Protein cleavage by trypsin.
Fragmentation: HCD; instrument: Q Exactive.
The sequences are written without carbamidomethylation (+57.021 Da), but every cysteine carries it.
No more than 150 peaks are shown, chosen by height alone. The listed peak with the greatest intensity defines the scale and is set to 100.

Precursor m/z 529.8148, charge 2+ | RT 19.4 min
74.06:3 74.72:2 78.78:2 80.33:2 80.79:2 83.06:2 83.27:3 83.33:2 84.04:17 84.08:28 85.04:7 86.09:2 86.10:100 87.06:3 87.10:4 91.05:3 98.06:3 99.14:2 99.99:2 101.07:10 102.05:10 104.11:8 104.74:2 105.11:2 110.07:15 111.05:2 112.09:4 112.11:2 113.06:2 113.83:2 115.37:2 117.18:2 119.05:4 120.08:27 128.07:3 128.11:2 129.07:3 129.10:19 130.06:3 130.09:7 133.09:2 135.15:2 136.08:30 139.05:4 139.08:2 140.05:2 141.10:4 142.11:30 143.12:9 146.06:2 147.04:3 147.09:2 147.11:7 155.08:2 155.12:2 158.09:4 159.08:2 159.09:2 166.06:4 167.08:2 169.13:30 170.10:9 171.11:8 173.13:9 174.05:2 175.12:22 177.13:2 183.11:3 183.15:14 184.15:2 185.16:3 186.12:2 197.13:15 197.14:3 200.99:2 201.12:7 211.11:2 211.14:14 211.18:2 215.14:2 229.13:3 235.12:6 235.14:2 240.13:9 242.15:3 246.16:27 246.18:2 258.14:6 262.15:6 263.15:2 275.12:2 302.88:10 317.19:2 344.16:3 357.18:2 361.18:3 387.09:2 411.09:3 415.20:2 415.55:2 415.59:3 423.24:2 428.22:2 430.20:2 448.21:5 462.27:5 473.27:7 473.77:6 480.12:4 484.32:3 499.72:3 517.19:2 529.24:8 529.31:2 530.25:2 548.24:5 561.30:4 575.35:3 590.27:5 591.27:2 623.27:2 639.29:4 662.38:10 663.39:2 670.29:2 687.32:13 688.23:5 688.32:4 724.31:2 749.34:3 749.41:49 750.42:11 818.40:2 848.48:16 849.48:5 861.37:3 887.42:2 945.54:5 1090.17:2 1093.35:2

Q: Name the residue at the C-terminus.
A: Residue: arginine (R).

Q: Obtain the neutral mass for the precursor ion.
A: Multiplying (m/z − 1.00728) by 2 gives a neutral mass of 1057.615 Da.

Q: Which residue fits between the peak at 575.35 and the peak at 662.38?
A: The residue mass of serine (S) is 87.03, which matches the gap of 87.03.

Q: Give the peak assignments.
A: L/I immonium at 86.10 | y7 at 749.41 | y1 at 175.12 | y8 at 848.48 | a2 at 183.15 | b2 at 211.14 | y7+i at 750.42 | y6 at 662.38 | y9^2 at 473.27 | y2 at 262.15 | y9^2+i at 473.77 | y8+i at 849.48 | y4 at 462.27 | y9 at 945.54 | L/I immonium+i at 87.10 | y1-NH3 at 158.09 | R-NH3 immonium at 112.09 | y5 at 575.35 | y2+i at 263.15 | y6+i at 663.39 | a2+i at 184.15

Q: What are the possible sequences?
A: LPVSSLSISR (0.99)

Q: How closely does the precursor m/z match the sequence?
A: Error in ppm: +1.8 (calculated m/z 529.8139).

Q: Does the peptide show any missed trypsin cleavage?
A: None present.

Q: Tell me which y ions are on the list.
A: y1, y2, y4, y5, y6, y7, y8 and y9.

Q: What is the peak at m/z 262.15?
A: The annotation at m/z 262.15 is y2, which stands for the last 2 residues (SR), charge 1+.